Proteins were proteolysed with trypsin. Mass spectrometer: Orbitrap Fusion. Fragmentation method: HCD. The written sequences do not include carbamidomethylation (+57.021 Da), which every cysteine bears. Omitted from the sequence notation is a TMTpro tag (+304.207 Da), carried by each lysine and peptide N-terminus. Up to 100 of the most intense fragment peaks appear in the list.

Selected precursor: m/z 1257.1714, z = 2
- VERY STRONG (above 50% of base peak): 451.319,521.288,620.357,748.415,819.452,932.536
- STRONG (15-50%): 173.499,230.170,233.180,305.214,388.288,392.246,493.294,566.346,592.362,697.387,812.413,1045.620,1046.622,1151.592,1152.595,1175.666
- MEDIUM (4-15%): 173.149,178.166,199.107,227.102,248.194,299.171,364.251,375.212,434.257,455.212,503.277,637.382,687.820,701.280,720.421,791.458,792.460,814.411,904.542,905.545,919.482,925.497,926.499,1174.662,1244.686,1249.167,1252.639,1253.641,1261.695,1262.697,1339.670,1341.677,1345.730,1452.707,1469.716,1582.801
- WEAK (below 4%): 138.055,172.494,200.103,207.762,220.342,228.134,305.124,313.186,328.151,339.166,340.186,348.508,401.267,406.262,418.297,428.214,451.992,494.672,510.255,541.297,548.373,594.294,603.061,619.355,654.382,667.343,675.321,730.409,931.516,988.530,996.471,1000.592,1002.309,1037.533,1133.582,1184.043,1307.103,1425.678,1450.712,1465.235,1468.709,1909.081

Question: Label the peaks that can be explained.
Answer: 451.32 = y(1) +K; 566.35 = y(2) +D; 697.39 = y(3) +M; 812.41 = y(4) +D; 925.50 = y(5) +L; 1151.59 = y(7) +PE; 1252.64 = y(8) +T; 1339.67 = y(9) +S; 1468.71 = y(10) +E; 392.25 = b(1) +S; 521.29 = b(2) +E; 620.36 = b(3) +V; 748.42 = b(4) +Q; 819.45 = b(5) +A; 932.54 = b(6) +I; 1045.62 = b(7) +I; 1174.66 = b(8) +E; 1261.70 = b(9) +S; 1133.58 = y(7)-18; 1450.71 = y(10)-18; 503.28 = b(2)-18; 730.41 = b(4)-18; 364.25 = a(1); 493.29 = a(2); 592.36 = a(3); 720.42 = a(4); 791.46 = a(5); 904.54 = a(6); 199.11 = internal-TP; 200.10 = internal-QA; 227.10 = internal-PE; 228.13 = internal-VQ; 299.17 = internal-VQA; 313.19 = internal-QAI; 328.15 = internal-TPE; 340.19 = internal-PEL; 428.21 = internal-EVQA; 455.21 = internal-PELD; 701.28 = internal-PELDMD; 305.21 = cleaved tag; 1152.60 = y(7)+i; 1175.67 = b(8)+i

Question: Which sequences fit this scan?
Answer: SEVQAIIESTPELDMDK [very high]